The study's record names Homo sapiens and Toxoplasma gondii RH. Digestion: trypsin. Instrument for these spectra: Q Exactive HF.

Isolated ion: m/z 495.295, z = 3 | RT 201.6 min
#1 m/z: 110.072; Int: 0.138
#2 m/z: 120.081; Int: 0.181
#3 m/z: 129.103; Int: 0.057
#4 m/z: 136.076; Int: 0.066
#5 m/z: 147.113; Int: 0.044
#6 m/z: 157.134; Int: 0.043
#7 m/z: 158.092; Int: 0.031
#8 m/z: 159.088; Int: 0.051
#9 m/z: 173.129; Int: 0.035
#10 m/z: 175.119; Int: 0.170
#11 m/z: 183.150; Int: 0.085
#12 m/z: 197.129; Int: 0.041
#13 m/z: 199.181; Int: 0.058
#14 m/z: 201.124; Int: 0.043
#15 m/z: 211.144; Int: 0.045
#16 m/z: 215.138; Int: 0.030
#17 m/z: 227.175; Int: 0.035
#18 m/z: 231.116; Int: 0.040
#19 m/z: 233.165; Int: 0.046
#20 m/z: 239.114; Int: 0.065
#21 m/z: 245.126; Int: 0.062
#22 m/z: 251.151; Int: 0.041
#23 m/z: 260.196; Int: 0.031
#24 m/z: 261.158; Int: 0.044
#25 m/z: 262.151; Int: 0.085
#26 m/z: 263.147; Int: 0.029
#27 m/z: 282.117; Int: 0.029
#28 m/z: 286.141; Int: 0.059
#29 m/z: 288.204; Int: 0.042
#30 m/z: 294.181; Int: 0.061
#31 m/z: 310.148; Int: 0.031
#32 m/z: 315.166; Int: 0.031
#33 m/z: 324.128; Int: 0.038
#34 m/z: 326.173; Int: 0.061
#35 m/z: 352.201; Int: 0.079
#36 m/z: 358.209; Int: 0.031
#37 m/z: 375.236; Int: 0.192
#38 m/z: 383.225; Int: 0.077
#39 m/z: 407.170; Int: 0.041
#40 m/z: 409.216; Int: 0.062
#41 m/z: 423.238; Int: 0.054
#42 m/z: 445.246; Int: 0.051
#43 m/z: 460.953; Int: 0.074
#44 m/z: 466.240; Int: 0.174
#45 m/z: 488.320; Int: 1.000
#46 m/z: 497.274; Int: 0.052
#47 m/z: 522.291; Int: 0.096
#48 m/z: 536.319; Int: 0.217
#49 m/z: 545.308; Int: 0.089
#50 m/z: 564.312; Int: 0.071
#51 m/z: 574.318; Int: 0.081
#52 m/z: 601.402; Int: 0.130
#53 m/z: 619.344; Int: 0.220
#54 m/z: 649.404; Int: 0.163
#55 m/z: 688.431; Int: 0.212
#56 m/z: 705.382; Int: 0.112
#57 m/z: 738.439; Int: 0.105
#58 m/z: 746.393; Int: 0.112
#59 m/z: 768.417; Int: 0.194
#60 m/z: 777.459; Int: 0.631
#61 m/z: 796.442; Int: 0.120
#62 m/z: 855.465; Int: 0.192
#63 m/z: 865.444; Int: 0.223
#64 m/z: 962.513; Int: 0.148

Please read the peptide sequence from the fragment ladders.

Neutral mass 1482.863 Da (precursor m/z 495.295, 3+).

Stepping through the y ions from the C-terminus, beginning from water plus a proton (19.018):
y1 175.119: +156.101 = R
y2 262.151: +87.032 = S
y3 375.236: +113.085 = L/I
y4 488.320: +113.084 = L/I
y5 601.402: +113.082 = L/I
y6 688.431: +87.029 = S
The whole peptide (MH+) lies 795.44 above the last y ion, matching a gap, left open

Here is the b series, read from the N-terminus and starting from a proton (1.007):
b? 423.238: +422.231 = a gap, left open
b? 536.319: +113.081 = L/I
b? 649.404: +113.085 = L/I
b? 796.442: +147.038 = M(+15.99)

Combined: [422.231]LLM[Oxidation]SLLLSR. These steps give only the mass of each gap. Read L as L or I.

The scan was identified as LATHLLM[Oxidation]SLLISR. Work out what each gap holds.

422.231 = LATH (calculated 422.228)
The whole peptide comes to 1482.859 Da, against 1482.863 measured.

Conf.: 0.98
Fragment matches: 110.07: imm(H) | 157.13: a2 | 158.09: y1-NH3 | 173.13: internal SL-CO | 175.12: y1 | 199.18: internal LL-CO | 201.12: internal SL | 227.18: internal LL | 239.11: internal TH | 245.13: y2-NH3 | 251.15: internal HL | 262.15: y2 | 352.20: internal THL | 358.21: y3-NH3 | 375.24: y3 | 423.24: b4 | 488.32: y4 | 536.32: b5 | 601.40: y5 | 649.40: b6 | 688.43: y6 | 796.44: b7